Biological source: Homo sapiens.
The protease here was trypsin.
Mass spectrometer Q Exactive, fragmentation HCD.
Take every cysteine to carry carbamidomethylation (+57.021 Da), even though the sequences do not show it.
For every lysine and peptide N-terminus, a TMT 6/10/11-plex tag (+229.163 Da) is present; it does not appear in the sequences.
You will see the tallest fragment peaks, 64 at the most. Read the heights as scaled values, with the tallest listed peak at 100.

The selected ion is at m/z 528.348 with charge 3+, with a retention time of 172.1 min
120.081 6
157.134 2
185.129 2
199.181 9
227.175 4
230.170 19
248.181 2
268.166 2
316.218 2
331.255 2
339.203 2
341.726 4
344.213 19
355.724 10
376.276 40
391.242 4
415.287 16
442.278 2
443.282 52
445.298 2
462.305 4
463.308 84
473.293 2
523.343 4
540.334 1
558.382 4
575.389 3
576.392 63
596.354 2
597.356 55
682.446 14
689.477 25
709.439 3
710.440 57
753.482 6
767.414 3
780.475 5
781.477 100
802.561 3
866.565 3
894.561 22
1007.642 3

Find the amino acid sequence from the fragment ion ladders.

A precursor at m/z 528.348 with charge 3+ means a neutral mass of 1582.022 Da.

y ladder as read from the C-terminus, with water plus a proton (19.018) as the base:
y1 376.276: +357.258 = K(+229.16)
y2 463.308: +87.032 = S
y3 576.392: +113.084 = L/I
y4 689.477: +113.085 = L/I
y5 802.561: +113.084 = L/I
What is left from the last y ion to MH+: 780.47 = a stretch of undetermined residues

For the b series, read from the N-terminus and start from a proton (1.007):
b1 344.213: +343.206 = N with the terminal +229.16
b2 443.282: +99.069 = V
b3 540.334: +97.052 = P
b4 597.356: +57.022 = G
b5 710.440: +113.084 = L/I
b6 781.477: +71.037 = A
b7 894.561: +113.084 = L/I
b8 1007.642: +113.081 = L/I
Spacing between the final b ion and MH+ minus water: 557.38 = a stretch of undetermined residues

The spectrum is assigned to NVPGLAILLSK, calculated mass 1582.022 Da. Telling L from I takes more than these masses.

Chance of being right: 0.99
Peaks accounted for: 376.276 [y1 +K] | 463.308 [y2 +S] | 576.392 [y3 +L] | 689.477 [y4 +L] | 802.561 [y5 +I] | 344.213 [b1 +N] | 443.282 [b2 +V] | 540.334 [b3 +P] | 597.356 [b4 +G] | 710.440 [b5 +L] | 781.477 [b6 +A] | 894.561 [b7 +I] | 1007.642 [b8 +L] | 445.298 [y2-18] | 558.382 [y3-18] | 316.218 [a1] | 415.287 [a2] | 682.446 [a5] | 753.482 [a6] | 866.565 [a7] | 157.134 [int(LA-28)] | 185.129 [int(LA)] | 199.181 [int(IL-28)] | 227.175 [int(IL)] | 268.166 [int(PGL)] | 339.203 [int(PGLA)] | 230.170 [intact tag]